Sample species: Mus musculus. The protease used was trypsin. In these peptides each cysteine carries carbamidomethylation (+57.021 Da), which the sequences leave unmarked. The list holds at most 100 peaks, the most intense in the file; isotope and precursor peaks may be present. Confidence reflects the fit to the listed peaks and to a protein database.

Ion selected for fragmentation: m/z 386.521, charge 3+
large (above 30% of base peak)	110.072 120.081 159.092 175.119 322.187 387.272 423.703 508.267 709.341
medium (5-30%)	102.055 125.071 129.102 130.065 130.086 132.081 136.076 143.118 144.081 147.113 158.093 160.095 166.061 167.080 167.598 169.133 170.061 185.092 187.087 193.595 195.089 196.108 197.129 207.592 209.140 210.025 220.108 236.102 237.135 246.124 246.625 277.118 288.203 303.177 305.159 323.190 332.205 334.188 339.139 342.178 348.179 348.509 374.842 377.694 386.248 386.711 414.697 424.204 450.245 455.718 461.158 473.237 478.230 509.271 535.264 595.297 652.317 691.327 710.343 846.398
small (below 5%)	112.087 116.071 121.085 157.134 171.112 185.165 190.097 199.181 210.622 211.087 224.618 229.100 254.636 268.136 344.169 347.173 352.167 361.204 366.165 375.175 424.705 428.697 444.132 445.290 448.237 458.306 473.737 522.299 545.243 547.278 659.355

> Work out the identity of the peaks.
110.072	imm. H
112.087	imm. R-NH3
120.081	imm. F
121.085	imm. F iso1
158.093	y(1)-NH3
159.092	imm. W
160.095	imm. W iso1
169.133	PV-CO internal
175.119	y(1)
185.092	a(2)
195.089	HG internal
197.129	PV internal
209.140	VH-CO internal
237.135	VH internal
246.124	y(3)-NH3^2
246.625	y(3)-NH3^2 iso1
254.636	y(3)^2
305.159	y(2)-NH3
322.187	y(2)
323.190	y(2) iso1
334.188	PVH internal
339.139	HGGS internal
348.179	y(9)^3
414.697	y(7)-H2O^2
423.703	y(7)^2
424.204	y(7)^2 iso1
424.705	y(7)^2 iso2
473.237	y(8)^2
473.737	y(8)^2 iso1
508.267	y(3)
509.271	y(3) iso1
535.264	PVHGGS internal
545.243	b(6)-H2O
595.297	y(4)
652.317	y(5)
691.327	y(6)-H2O
709.341	y(6)
710.343	y(6) iso1
846.398	y(7)

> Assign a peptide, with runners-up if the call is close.
DPVHGGSWFR
Confidence in the match: 99%